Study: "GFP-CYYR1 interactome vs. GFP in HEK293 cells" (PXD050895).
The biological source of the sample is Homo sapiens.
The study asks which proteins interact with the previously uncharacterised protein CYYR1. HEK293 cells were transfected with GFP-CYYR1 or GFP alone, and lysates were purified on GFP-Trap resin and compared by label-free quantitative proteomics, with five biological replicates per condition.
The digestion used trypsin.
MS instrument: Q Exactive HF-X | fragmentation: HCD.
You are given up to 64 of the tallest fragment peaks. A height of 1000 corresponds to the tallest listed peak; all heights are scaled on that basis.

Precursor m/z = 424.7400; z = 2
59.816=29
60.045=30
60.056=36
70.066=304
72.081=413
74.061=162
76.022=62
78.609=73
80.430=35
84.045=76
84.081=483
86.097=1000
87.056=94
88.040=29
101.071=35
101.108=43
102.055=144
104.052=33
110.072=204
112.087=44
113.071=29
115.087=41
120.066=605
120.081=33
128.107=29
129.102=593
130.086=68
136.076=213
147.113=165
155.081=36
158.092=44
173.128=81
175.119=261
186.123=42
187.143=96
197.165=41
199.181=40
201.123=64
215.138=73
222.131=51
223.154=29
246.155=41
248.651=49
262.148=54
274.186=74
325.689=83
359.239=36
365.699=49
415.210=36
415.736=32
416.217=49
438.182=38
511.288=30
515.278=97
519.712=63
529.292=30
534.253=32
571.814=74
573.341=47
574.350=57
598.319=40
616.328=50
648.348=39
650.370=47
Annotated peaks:
72.081: V immonium
74.061: T immonium
84.045: E-H2O immonium
84.081: K-NH3 immonium
86.097: L/I immonium
101.108: K immonium
102.055: y1-H2O
120.066: y1
173.128: a2
201.123: b2
215.138: y2-H2O
415.736: p-H2O++
515.278: b5
598.319: b6-H2O
616.328: b6
648.348: y6
Proposed peptide: VTKGETLT (0.95)
Modified residues: none | Formula: C36H65N9O14 | Monoisotopic mass: 847.4651 Da | Share of listed intensity explained: 48% | Backbone bonds with an ion: 4 of 7 | Protein match: Protein BRICK1 (BRK1, Q8WUW1) | Organism: Homo sapiens | Order not fixed by the main ion series: V1-T2, K3-E5